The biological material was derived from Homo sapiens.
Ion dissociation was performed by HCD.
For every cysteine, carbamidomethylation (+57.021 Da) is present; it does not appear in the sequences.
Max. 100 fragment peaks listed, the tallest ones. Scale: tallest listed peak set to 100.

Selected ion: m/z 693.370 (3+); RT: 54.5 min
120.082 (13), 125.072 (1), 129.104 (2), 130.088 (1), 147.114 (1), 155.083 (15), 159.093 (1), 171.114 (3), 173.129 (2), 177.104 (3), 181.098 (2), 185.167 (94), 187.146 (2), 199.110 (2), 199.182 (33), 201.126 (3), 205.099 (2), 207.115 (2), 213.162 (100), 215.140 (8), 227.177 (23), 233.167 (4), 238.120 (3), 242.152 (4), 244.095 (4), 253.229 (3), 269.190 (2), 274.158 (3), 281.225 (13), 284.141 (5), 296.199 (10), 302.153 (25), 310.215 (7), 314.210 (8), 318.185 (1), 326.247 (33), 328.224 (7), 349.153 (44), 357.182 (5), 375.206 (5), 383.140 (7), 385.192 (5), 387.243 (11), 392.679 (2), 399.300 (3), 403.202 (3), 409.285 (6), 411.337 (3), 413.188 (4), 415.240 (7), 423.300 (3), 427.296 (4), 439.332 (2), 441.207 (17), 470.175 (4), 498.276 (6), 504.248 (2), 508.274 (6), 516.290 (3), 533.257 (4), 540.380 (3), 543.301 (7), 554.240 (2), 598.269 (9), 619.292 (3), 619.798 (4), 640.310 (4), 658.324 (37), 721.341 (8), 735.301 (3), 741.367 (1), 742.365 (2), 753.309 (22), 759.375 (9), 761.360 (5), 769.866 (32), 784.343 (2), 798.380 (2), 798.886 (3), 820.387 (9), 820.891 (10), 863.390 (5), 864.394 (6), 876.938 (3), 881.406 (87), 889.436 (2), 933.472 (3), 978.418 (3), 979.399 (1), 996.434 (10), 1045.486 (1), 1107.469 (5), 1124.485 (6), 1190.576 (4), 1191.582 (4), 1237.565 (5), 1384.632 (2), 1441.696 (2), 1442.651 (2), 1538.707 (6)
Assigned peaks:
| m/z | ion |
|---|---|
| 598.27 | y4 |
| 784.34 | y5 +W |
| 392.68 | y5^2 |
| 881.41 | y6 +P |
| 441.21 | y6^2 |
| 996.43 | y7 +D |
| 1124.49 | y8 +Q |
| 1237.57 | y9 +L |
| 619.29 | y9^2 |
| 1384.63 | y10 +F |
| 721.34 | y11^2 +G |
| 1538.71 | y12 +P |
| 769.87 | y12^2 |
| 820.39 | y13^2 +T |
| 876.94 | y14^2 +I |
| 933.47 | y15^2 +L |
| 213.16 | b2 +VL |
| 326.25 | b3 +L |
| 439.33 | b4 +I |
| 540.38 | b5 +T |
| 978.42 | y7-H2O |
| 979.40 | y7-NH3 |
| 1107.47 | y8-NH3 |
| 554.24 | y8-NH3^2 |
| 761.36 | y12-NH3^2 |
| 185.17 | a2 |
| 411.34 | a4 |
| 155.08 | internal PG |
| 171.11 | internal TP-CO |
| 177.10 | internal GF-CO |
| 181.10 | internal TP-H2O |
| 187.15 | internal IT-CO |
| 199.11 | internal TP |
| 199.18 | internal LL-CO |
| 205.10 | internal GF |
| 215.14 | internal IT |
| 227.18 | internal LL |
| 242.15 | internal LQ |
| 244.10 | internal QD |
| 284.14 | internal PW |
| 302.15 | internal PGF |
| 310.22 | internal LIT-H2O |
| 318.19 | internal GFL |
| 328.22 | internal LIT |
| 357.18 | internal LQD |
| 403.20 | internal TPGF |
| 415.24 | internal PGFL |
| 504.25 | internal FLQD |
| 543.30 | internal PGFLQ |
| 658.32 | internal PGFLQD |
| 120.08 | immonium F |
| 159.09 | immonium W |
| 619.80 | y9^2 M+1 |
| 820.89 | y13^2 M+1 |
Best candidate: VLLITPGFLQDPWCKYQ
Assignment confidence: 99%
Next best: nothing close
Modified residues: only the fixed ones; Molecular formula: C99H148N22O25S; Calculated monoisotopic mass: 2077.0707 Da; Matched intensity: 74%; Protein match: Toll/interleukin-1 receptor domain-containing adapter protein (TIRAP, P58753); Taxon: Homo sapiens; Observed mass: 2077.088 Da